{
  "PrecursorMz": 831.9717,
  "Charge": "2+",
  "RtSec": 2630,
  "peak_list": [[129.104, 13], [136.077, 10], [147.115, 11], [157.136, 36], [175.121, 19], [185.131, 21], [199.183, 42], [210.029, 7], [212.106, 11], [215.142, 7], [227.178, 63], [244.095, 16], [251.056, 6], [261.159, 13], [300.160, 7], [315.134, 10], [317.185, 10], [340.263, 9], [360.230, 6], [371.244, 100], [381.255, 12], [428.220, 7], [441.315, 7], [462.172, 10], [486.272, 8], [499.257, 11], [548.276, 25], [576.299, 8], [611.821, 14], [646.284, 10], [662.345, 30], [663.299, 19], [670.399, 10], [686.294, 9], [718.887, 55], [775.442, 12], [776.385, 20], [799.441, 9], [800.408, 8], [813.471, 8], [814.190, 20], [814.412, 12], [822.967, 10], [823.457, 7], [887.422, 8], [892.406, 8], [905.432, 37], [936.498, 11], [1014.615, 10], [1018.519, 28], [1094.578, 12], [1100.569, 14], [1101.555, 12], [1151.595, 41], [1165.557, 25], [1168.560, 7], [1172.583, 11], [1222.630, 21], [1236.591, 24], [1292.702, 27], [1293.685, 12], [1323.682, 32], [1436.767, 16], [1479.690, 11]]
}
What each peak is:
y1 +R 175.121
y3 +PV 371.244
y4 +D 486.272
y6 +AL 670.399
y7 +E 799.441
y8 +H 936.498
y10 +GT 1094.578
y11 +G 1151.595
y11^2 576.299
y12 +A 1222.630
y12^2 611.821
y13 +T 1323.682
y13^2 662.345
y14 +I 1436.767
y14^2 718.887
b2 +II 227.178
b3 +I 340.263
b4 +T 441.315
b13 1292.702
a2 199.183
parent-18^2 822.967
parent-17^2 823.457
int AL-28 157.136
int AL 185.131
int IT 215.142
int ALD 300.160
Top hit: IIITAGGTHEALDPVR, probability 0.99
Modified residues: none
Formula: C73H123N21O23
Calculated monoisotopic mass: 1661.9101 Da
Precursor mass error: +11.3 ppm
Residues the ladder does not order: G7-T8, A11-L12, P14-V15

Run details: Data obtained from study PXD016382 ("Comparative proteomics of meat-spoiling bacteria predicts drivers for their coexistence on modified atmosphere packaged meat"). enzyme=trypsin. The spectra come from Q Exactive HF-X, and fragmentation was by HCD.